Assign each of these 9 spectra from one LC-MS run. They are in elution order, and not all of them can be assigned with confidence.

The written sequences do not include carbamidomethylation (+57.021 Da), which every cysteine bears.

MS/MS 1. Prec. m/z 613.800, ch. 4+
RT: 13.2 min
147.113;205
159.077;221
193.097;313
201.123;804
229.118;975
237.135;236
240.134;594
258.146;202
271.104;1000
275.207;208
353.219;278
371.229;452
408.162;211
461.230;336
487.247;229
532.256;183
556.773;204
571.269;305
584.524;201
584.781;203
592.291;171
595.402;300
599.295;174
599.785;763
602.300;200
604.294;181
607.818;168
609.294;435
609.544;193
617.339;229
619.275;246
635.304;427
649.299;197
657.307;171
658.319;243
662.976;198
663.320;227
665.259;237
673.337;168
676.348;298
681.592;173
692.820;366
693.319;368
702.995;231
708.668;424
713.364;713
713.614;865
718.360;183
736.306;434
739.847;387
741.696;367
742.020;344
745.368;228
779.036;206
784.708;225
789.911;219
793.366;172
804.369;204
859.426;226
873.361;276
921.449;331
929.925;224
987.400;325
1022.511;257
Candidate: VEVHKNHEGALHLNHAEQHHD as its M+1 isotope
Confidence in the match: 0.99
Other contenders: -
Fragment ions:
147.113;205 [n/a]
159.077;221 [n/a]
193.097;313 [n/a]
201.123;804 [a2]
229.118;975 [b2]
237.135;236 [VH internal]
240.134;594 [n/a]
258.146;202 [n/a]
271.104;1000 [y2]
275.207;208 [n/a]
353.219;278 [n/a]
371.229;452 [n/a]
408.162;211 [y3]
461.230;336 [n/a]
487.247;229 [b8 2+]
532.256;183 [n/a]
556.773;204 [n/a]
571.269;305 [n/a]
584.524;201 [n/a]
584.781;203 [n/a]
592.291;171 [n/a]
595.402;300 [n/a]
599.295;174 [n/a]
599.785;763 [n/a]
602.300;200 [n/a]
604.294;181 [n/a]
607.818;168 [b11 2+]
609.294;435 [precursor-NH3 4+]
609.544;193 [precursor-NH3 4+ isotope]
617.339;229 [n/a]
619.275;246 [y10 2+]
635.304;427 [n/a]
649.299;197 [n/a]
657.307;171 [n/a]
658.319;243 [n/a]
662.976;198 [y17 3+]
663.320;227 [n/a]
665.259;237 [y5]
673.337;168 [n/a]
676.348;298 [b12 2+]
681.592;173 [n/a]
692.820;366 [n/a]
693.319;368 [n/a]
702.995;231 [n/a]
708.668;424 [y18 3+]
713.364;713 [n/a]
713.614;865 [n/a]
718.360;183 [n/a]
736.306;434 [y6]
739.847;387 [y13 2+]
741.696;367 [y19 3+]
742.020;344 [n/a]
745.368;228 [n/a]
779.036;206 [n/a]
784.708;225 [y20 3+]
789.911;219 [b14 2+]
793.366;172 [n/a]
804.369;204 [y14 2+]
859.426;226 [n/a]
873.361;276 [y7]
921.449;331 [n/a]
929.925;224 [y16 2+]
987.400;325 [y8]
1022.511;257 [b18 2+]

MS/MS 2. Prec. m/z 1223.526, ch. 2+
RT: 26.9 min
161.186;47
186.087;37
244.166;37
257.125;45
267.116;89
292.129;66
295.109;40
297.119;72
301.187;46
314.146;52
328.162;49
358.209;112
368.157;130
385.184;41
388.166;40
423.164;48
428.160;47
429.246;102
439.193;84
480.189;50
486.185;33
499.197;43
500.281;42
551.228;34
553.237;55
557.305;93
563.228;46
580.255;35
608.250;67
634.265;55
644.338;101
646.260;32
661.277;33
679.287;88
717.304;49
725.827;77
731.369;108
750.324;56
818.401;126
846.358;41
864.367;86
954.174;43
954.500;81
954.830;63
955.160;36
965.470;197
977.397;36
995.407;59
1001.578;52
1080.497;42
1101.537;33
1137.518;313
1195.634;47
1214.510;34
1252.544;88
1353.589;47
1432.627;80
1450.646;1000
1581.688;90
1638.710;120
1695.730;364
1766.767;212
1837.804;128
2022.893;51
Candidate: MYQGGAAAGGMPTDGDFSSSGAAGGPK as its M+1 isotope
Confidence in the match: 0.99
Other contenders: -
Fragment ions:
161.186;47 [n/a]
186.087;37 [QG internal]
244.166;37 [y2]
257.125;45 [GGAA internal]
267.116;89 [a2]
292.129;66 [YQ internal]
295.109;40 [b2]
297.119;72 [n/a]
301.187;46 [y3]
314.146;52 [QGGA internal]
328.162;49 [n/a]
358.209;112 [y4]
368.157;130 [n/a]
385.184;41 [n/a]
388.166;40 [n/a]
423.164;48 [n/a]
428.160;47 [n/a]
429.246;102 [y5]
439.193;84 [n/a]
480.189;50 [b4]
486.185;33 [PTDGD internal]
499.197;43 [n/a]
500.281;42 [y6]
551.228;34 [n/a]
553.237;55 [n/a]
557.305;93 [y7]
563.228;46 [n/a]
580.255;35 [a6]
608.250;67 [b6]
634.265;55 [n/a]
644.338;101 [y8]
646.260;32 [n/a]
661.277;33 [b7-H2O]
679.287;88 [b7]
717.304;49 [n/a]
725.827;77 [y16 2+]
731.369;108 [y9]
750.324;56 [b8]
818.401;126 [y10]
846.358;41 [b10-H2O]
864.367;86 [b10]
954.174;43 [n/a]
954.500;81 [n/a]
954.830;63 [n/a]
955.160;36 [n/a]
965.470;197 [y11]
977.397;36 [b11-H2O]
995.407;59 [b11]
1001.578;52 [n/a]
1080.497;42 [y12]
1101.537;33 [n/a]
1137.518;313 [y13]
1195.634;47 [n/a]
1214.510;34 [precursor-NH3 2+]
1252.544;88 [y14]
1353.589;47 [y15]
1432.627;80 [y16-H2O]
1450.646;1000 [y16]
1581.688;90 [y17]
1638.710;120 [y18]
1695.730;364 [y19]
1766.767;212 [y20]
1837.804;128 [y21]
2022.893;51 [y24]

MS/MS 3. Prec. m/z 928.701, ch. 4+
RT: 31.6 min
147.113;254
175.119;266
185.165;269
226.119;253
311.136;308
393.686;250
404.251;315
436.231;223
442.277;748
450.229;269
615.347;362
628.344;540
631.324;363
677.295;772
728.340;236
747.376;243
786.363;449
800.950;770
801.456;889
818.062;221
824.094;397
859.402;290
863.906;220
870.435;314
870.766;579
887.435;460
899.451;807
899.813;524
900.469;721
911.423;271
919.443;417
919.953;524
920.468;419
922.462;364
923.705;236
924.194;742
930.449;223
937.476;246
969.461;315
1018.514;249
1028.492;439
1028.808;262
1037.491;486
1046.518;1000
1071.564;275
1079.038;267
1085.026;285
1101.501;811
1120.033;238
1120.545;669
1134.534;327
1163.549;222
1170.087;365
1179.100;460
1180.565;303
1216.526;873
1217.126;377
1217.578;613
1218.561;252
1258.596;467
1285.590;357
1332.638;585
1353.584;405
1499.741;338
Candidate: WRSQNNLFPDAIGHHVQGVTVHDGDWDSHGSIK as its M+2 isotope
Confidence in the match: 0.99
Other contenders: -
Fragment ions:
147.113;254 [y1]
175.119;266 [n/a]
185.165;269 [n/a]
226.119;253 [n/a]
311.136;308 [n/a]
393.686;250 [b6 2+]
404.251;315 [y4]
436.231;223 [n/a]
442.277;748 [n/a]
450.229;269 [b7 2+]
615.347;362 [n/a]
628.344;540 [y6]
631.324;363 [n/a]
677.295;772 [y12 2+]
728.340;236 [n/a]
747.376;243 [n/a]
786.363;449 [b6]
800.950;770 [n/a]
801.456;889 [n/a]
818.062;221 [y23 3+]
824.094;397 [n/a]
859.402;290 [n/a]
863.906;220 [n/a]
870.435;314 [b23 3+]
870.766;579 [b23 3+ isotope]
887.435;460 [b15 2+]
899.451;807 [b7]
899.813;524 [n/a]
900.469;721 [n/a]
911.423;271 [n/a]
919.443;417 [n/a]
919.953;524 [n/a]
920.468;419 [n/a]
922.462;364 [n/a]
923.705;236 [n/a]
924.194;742 [n/a]
930.449;223 [n/a]
937.476;246 [n/a]
969.461;315 [n/a]
1018.514;249 [n/a]
1028.492;439 [n/a]
1028.808;262 [n/a]
1037.491;486 [y19 2+]
1046.518;1000 [b8]
1071.564;275 [n/a]
1079.038;267 [b19 2+]
1085.026;285 [n/a]
1101.501;811 [y10]
1120.033;238 [n/a]
1120.545;669 [n/a]
1134.534;327 [y21 2+]
1163.549;222 [n/a]
1170.087;365 [b21-H2O 2+]
1179.100;460 [b21 2+]
1180.565;303 [n/a]
1216.526;873 [y11]
1217.126;377 [n/a]
1217.578;613 [y23-H2O 2+]
1218.561;252 [n/a]
1258.596;467 [b10]
1285.590;357 [n/a]
1332.638;585 [y25 2+]
1353.584;405 [y12]
1499.741;338 [b13]

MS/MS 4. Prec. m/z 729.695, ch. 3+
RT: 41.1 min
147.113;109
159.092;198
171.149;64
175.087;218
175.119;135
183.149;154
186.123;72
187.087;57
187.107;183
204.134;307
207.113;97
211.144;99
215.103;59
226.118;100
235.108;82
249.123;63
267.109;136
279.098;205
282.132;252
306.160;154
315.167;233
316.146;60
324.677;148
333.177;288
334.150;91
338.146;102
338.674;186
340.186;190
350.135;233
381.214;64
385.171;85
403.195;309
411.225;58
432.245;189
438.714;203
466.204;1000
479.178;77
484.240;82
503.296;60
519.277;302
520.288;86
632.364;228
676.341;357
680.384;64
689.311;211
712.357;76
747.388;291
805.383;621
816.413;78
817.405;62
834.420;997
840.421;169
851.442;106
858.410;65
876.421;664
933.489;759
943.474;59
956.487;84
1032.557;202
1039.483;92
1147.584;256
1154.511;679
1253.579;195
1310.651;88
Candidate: HEAQPLEAYDVVSDLSVEGK as its M+1 isotope
Confidence in the match: 0.99
Other contenders: -
Fragment ions:
147.113;109 [y1]
159.092;198 [n/a]
171.149;64 [n/a]
175.087;218 [n/a]
175.119;135 [n/a]
183.149;154 [PL-CO internal]
186.123;72 [y2-H2O]
187.087;57 [n/a]
187.107;183 [y2-NH3]
204.134;307 [y2]
207.113;97 [AY-CO internal]
211.144;99 [PL internal]
215.103;59 [DV internal]
226.118;100 [QP internal]
235.108;82 [AY internal]
249.123;63 [n/a]
267.109;136 [b2]
279.098;205 [YD internal]
282.132;252 [b5 2+]
306.160;154 [n/a]
315.167;233 [y3-H2O]
316.146;60 [n/a]
324.677;148 [n/a]
333.177;288 [y3]
334.150;91 [n/a]
338.146;102 [b3]
338.674;186 [b6 2+]
340.186;190 [PLE internal]
350.135;233 [AYD internal]
381.214;64 [n/a]
385.171;85 [n/a]
403.195;309 [b7 2+]
411.225;58 [PLEA internal]
432.245;189 [y4]
438.714;203 [b8 2+]
466.204;1000 [b4]
479.178;77 [EAYD internal]
484.240;82 [n/a]
503.296;60 [n/a]
519.277;302 [y5]
520.288;86 [n/a]
632.364;228 [y6]
676.341;357 [b6]
680.384;64 [n/a]
689.311;211 [PLEAYD internal]
712.357;76 [n/a]
747.388;291 [y7]
805.383;621 [b7]
816.413;78 [y8-H2O]
817.405;62 [n/a]
834.420;997 [y8]
840.421;169 [n/a]
851.442;106 [n/a]
858.410;65 [b8-H2O]
876.421;664 [b8]
933.489;759 [y9]
943.474;59 [n/a]
956.487;84 [n/a]
1032.557;202 [y10]
1039.483;92 [b9]
1147.584;256 [y11]
1154.511;679 [b10]
1253.579;195 [b11]
1310.651;88 [y12]

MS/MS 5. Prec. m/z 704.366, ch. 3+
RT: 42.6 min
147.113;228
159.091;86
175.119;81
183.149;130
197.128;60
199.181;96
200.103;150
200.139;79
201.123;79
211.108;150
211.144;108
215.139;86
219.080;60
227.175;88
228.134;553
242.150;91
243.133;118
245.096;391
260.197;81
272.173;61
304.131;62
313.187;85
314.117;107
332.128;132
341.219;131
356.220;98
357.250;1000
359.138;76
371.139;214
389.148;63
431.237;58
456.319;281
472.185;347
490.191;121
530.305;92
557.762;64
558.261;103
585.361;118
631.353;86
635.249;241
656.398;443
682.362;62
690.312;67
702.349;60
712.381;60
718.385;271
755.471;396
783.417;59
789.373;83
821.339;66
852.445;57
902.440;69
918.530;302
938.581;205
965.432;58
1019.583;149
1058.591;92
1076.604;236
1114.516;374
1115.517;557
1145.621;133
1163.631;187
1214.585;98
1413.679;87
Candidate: TINQEMAMSGKYVAEVPLK as its M+2 isotope
Confidence in the match: 0.95
Other contenders: -
Fragment ions:
147.113;228 [y1]
159.091;86 [n/a]
175.119;81 [n/a]
183.149;130 [n/a]
197.128;60 [b2-H2O]
199.181;96 [n/a]
200.103;150 [n/a]
200.139;79 [n/a]
201.123;79 [n/a]
211.108;150 [n/a]
211.144;108 [n/a]
215.139;86 [b2]
219.080;60 [n/a]
227.175;88 [n/a]
228.134;553 [n/a]
242.150;91 [n/a]
243.133;118 [n/a]
245.096;391 [n/a]
260.197;81 [y2]
272.173;61 [n/a]
304.131;62 [n/a]
313.187;85 [n/a]
314.117;107 [EMA-H2O internal]
332.128;132 [EMA internal]
341.219;131 [n/a]
356.220;98 [n/a]
357.250;1000 [y3]
359.138;76 [n/a]
371.139;214 [QEM-H2O internal]
389.148;63 [QEM internal]
431.237;58 [n/a]
456.319;281 [y4]
472.185;347 [n/a]
490.191;121 [n/a]
530.305;92 [n/a]
557.762;64 [n/a]
558.261;103 [n/a]
585.361;118 [y5]
631.353;86 [n/a]
635.249;241 [n/a]
656.398;443 [y6]
682.362;62 [n/a]
690.312;67 [n/a]
702.349;60 [n/a]
712.381;60 [n/a]
718.385;271 [n/a]
755.471;396 [y7]
783.417;59 [n/a]
789.373;83 [n/a]
821.339;66 [n/a]
852.445;57 [n/a]
902.440;69 [n/a]
918.530;302 [y8]
938.581;205 [n/a]
965.432;58 [n/a]
1019.583;149 [n/a]
1058.591;92 [n/a]
1076.604;236 [n/a]
1114.516;374 [n/a]
1115.517;557 [n/a]
1145.621;133 [n/a]
1163.631;187 [n/a]
1214.585;98 [n/a]
1413.679;87 [n/a]

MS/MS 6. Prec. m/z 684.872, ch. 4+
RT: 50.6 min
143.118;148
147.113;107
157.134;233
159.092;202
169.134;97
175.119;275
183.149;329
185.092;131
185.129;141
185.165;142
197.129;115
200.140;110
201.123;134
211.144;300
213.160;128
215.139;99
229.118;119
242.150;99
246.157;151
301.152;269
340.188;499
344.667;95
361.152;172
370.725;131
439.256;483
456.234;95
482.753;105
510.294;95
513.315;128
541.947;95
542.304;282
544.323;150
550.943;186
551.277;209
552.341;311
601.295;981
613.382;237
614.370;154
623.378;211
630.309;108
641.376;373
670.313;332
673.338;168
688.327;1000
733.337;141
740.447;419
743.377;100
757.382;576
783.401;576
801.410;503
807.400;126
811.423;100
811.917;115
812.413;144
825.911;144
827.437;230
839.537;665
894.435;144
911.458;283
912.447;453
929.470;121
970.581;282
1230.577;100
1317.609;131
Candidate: SQDRIVGAHFFSPAHIMPLLEIVR as its M+3 isotope
Confidence in the match: 0.90
Other contenders: -
Fragment ions:
143.118;148 [n/a]
147.113;107 [n/a]
157.134;233 [n/a]
159.092;202 [n/a]
169.134;97 [n/a]
175.119;275 [y1]
183.149;329 [n/a]
185.092;131 [n/a]
185.129;141 [n/a]
185.165;142 [n/a]
197.129;115 [n/a]
200.140;110 [n/a]
201.123;134 [n/a]
211.144;300 [n/a]
213.160;128 [n/a]
215.139;99 [n/a]
229.118;119 [n/a]
242.150;99 [n/a]
246.157;151 [n/a]
301.152;269 [n/a]
340.188;499 [n/a]
344.667;95 [n/a]
361.152;172 [n/a]
370.725;131 [n/a]
439.256;483 [n/a]
456.234;95 [n/a]
482.753;105 [b9 2+]
510.294;95 [n/a]
513.315;128 [n/a]
541.947;95 [n/a]
542.304;282 [n/a]
544.323;150 [n/a]
550.943;186 [b15 3+]
551.277;209 [b15 3+ isotope]
552.341;311 [n/a]
601.295;981 [n/a]
613.382;237 [n/a]
614.370;154 [n/a]
623.378;211 [n/a]
630.309;108 [n/a]
641.376;373 [n/a]
670.313;332 [n/a]
673.338;168 [b12 2+]
688.327;1000 [n/a]
733.337;141 [n/a]
740.447;419 [n/a]
743.377;100 [n/a]
757.382;576 [b14 2+]
783.401;576 [n/a]
801.410;503 [n/a]
807.400;126 [n/a]
811.423;100 [n/a]
811.917;115 [n/a]
812.413;144 [n/a]
825.911;144 [b15 2+]
827.437;230 [b8]
839.537;665 [y7]
894.435;144 [n/a]
911.458;283 [n/a]
912.447;453 [n/a]
929.470;121 [n/a]
970.581;282 [y8]
1230.577;100 [n/a]
1317.609;131 [n/a]

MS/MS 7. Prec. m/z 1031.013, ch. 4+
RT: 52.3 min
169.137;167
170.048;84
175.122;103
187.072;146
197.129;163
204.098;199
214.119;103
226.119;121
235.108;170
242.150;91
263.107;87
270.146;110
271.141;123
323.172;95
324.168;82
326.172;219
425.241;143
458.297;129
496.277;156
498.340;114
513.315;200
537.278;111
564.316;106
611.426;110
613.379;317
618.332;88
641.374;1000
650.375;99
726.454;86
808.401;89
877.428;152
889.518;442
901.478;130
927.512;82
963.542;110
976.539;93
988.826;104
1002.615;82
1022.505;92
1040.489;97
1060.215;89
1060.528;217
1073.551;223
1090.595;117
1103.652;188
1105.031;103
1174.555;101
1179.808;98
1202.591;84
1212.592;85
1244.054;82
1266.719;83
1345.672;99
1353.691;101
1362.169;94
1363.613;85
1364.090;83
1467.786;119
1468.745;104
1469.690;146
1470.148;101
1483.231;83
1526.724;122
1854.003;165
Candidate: AAQPVEVAPSYVFLACNHCSSYYTGQILHPNGGLIVNA as its M+3 isotope
Confidence in the match: 0.45
Other contenders: AAQPVEVAPSYVFLACNHCSSYYTGQILHPN(deam)GGLIVNA as its M+2 isotope, probability 0.10
Fragment ions for the first candidate:
169.137;167 [n/a]
170.048;84 [n/a]
175.122;103 [n/a]
187.072;146 [y2-NH3]
197.129;163 [n/a]
204.098;199 [y2]
214.119;103 [n/a]
226.119;121 [n/a]
235.108;170 [n/a]
242.150;91 [n/a]
263.107;87 [n/a]
270.146;110 [n/a]
271.141;123 [b3]
323.172;95 [n/a]
324.168;82 [n/a]
326.172;219 [n/a]
425.241;143 [n/a]
458.297;129 [n/a]
496.277;156 [y10 2+]
498.340;114 [n/a]
513.315;200 [n/a]
537.278;111 [n/a]
564.316;106 [n/a]
611.426;110 [n/a]
613.379;317 [n/a]
618.332;88 [n/a]
641.374;1000 [n/a]
650.375;99 [n/a]
726.454;86 [n/a]
808.401;89 [n/a]
877.428;152 [n/a]
889.518;442 [n/a]
901.478;130 [n/a]
927.512;82 [n/a]
963.542;110 [n/a]
976.539;93 [n/a]
988.826;104 [n/a]
1002.615;82 [n/a]
1022.505;92 [n/a]
1040.489;97 [n/a]
1060.215;89 [n/a]
1060.528;217 [n/a]
1073.551;223 [n/a]
1090.595;117 [n/a]
1103.652;188 [n/a]
1105.031;103 [n/a]
1174.555;101 [n/a]
1179.808;98 [n/a]
1202.591;84 [n/a]
1212.592;85 [n/a]
1244.054;82 [n/a]
1266.719;83 [n/a]
1345.672;99 [n/a]
1353.691;101 [n/a]
1362.169;94 [n/a]
1363.613;85 [n/a]
1364.090;83 [n/a]
1467.786;119 [n/a]
1468.745;104 [n/a]
1469.690;146 [n/a]
1470.148;101 [n/a]
1483.231;83 [n/a]
1526.724;122 [n/a]
1854.003;165 [n/a]

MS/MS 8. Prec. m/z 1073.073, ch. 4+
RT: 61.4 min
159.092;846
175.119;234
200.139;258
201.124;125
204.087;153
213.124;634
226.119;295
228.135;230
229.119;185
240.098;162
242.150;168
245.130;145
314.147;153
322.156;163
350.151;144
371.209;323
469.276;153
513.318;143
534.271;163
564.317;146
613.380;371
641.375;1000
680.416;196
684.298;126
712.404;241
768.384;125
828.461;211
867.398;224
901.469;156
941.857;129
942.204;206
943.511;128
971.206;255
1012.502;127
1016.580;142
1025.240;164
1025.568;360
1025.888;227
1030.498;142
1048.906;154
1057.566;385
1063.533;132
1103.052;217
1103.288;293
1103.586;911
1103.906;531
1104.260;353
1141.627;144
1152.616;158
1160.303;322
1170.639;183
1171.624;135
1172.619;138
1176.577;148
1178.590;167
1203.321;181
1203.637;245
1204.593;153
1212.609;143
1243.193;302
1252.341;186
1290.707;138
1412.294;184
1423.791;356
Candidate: AIWYFEGIYAYSPQIPGVRFPGLTHPGVIGTAPSNELLR as its M+2 isotope
Confidence in the match: 0.90
Other contenders: -
Fragment ions:
159.092;846 [Imm-W]
175.119;234 [y1]
200.139;258 [n/a]
201.124;125 [n/a]
204.087;153 [n/a]
213.124;634 [n/a]
226.119;295 [n/a]
228.135;230 [n/a]
229.119;185 [n/a]
240.098;162 [n/a]
242.150;168 [n/a]
245.130;145 [n/a]
314.147;153 [n/a]
322.156;163 [n/a]
350.151;144 [n/a]
371.209;323 [b3]
469.276;153 [n/a]
513.318;143 [n/a]
534.271;163 [b4]
564.317;146 [n/a]
613.380;371 [n/a]
641.375;1000 [n/a]
680.416;196 [n/a]
684.298;126 [n/a]
712.404;241 [y14 2+]
768.384;125 [n/a]
828.461;211 [y7]
867.398;224 [b7]
901.469;156 [n/a]
941.857;129 [y27 3+]
942.204;206 [n/a]
943.511;128 [n/a]
971.206;255 [n/a]
1012.502;127 [n/a]
1016.580;142 [n/a]
1025.240;164 [y29 3+]
1025.568;360 [y29 3+ isotope]
1025.888;227 [n/a]
1030.498;142 [n/a]
1048.906;154 [y30 3+]
1057.566;385 [y10]
1063.533;132 [n/a]
1103.052;217 [n/a]
1103.288;293 [n/a]
1103.586;911 [n/a]
1103.906;531 [n/a]
1104.260;353 [n/a]
1141.627;144 [n/a]
1152.616;158 [n/a]
1160.303;322 [n/a]
1170.639;183 [y11]
1171.624;135 [n/a]
1172.619;138 [n/a]
1176.577;148 [n/a]
1178.590;167 [n/a]
1203.321;181 [n/a]
1203.637;245 [n/a]
1204.593;153 [n/a]
1212.609;143 [n/a]
1243.193;302 [y24 2+]
1252.341;186 [n/a]
1290.707;138 [n/a]
1412.294;184 [y27 2+]
1423.791;356 [y14]

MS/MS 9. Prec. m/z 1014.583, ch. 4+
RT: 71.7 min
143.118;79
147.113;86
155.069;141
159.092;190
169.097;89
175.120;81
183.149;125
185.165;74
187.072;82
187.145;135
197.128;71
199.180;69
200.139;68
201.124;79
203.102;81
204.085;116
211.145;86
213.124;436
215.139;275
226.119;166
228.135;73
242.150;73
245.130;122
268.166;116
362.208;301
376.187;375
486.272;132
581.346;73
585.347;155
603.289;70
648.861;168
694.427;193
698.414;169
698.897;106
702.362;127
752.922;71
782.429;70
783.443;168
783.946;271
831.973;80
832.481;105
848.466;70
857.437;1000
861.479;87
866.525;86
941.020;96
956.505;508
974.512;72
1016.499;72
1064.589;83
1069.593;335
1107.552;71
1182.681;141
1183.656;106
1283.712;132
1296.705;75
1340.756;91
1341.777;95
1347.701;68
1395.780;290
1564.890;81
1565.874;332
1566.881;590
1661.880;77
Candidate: PINQKIPTWFAVPAVFAVLSVISYQTLIVPENLEGAK as its M+2 isotope
Confidence in the match: 0.90
Other contenders: -
Fragment ions:
143.118;79 [n/a]
147.113;86 [y1]
155.069;141 [n/a]
159.092;190 [Imm-W]
169.097;89 [n/a]
175.120;81 [n/a]
183.149;125 [a2]
185.165;74 [n/a]
187.072;82 [n/a]
187.145;135 [n/a]
197.128;71 [n/a]
199.180;69 [n/a]
200.139;68 [y2-H2O]
201.124;79 [y2-NH3]
203.102;81 [n/a]
204.085;116 [n/a]
211.145;86 [b2]
213.124;436 [n/a]
215.139;275 [n/a]
226.119;166 [n/a]
228.135;73 [n/a]
242.150;73 [n/a]
245.130;122 [n/a]
268.166;116 [AVP internal]
362.208;301 [n/a]
376.187;375 [n/a]
486.272;132 [PAVFA internal]
581.346;73 [b5]
585.347;155 [n/a]
603.289;70 [PTWFA internal]
648.861;168 [b11 2+]
694.427;193 [b6]
698.414;169 [n/a]
698.897;106 [n/a]
702.362;127 [PTWFAV internal]
752.922;71 [n/a]
782.429;70 [b14 2+]
783.443;168 [n/a]
783.946;271 [n/a]
831.973;80 [b15 2+]
832.481;105 [b15 2+ isotope]
848.466;70 [n/a]
857.437;1000 [y8]
861.479;87 [n/a]
866.525;86 [n/a]
941.020;96 [b17 2+]
956.505;508 [y9]
974.512;72 [n/a]
1016.499;72 [n/a]
1064.589;83 [n/a]
1069.593;335 [y10]
1107.552;71 [n/a]
1182.681;141 [y11]
1183.656;106 [n/a]
1283.712;132 [y12]
1296.705;75 [b11]
1340.756;91 [n/a]
1341.777;95 [n/a]
1347.701;68 [n/a]
1395.780;290 [b12]
1564.890;81 [n/a]
1565.874;332 [n/a]
1566.881;590 [n/a]
1661.880;77 [y15]

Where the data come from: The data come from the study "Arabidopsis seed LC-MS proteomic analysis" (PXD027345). Organism: Arabidopsis thaliana. The study follows total protein levels in Arabidopsis seeds at five physiological stages of germination: dry seed and 6, 26, 48 and 72 hours after imbibition, each in three biological replicates. The proteome was compared with total and polysome-associated mRNA from the same extracts to test whether changes in polysome association precede changes in protein abundance. Conditions of this sample: strain: Columbia-0; material: germinating seeds; genotype: wild type; extract: total protein, chloroform/methanol precipitation, tryptic digest. The sample was digested using trypsin. Acquisition: HCD on Q Exactive HF.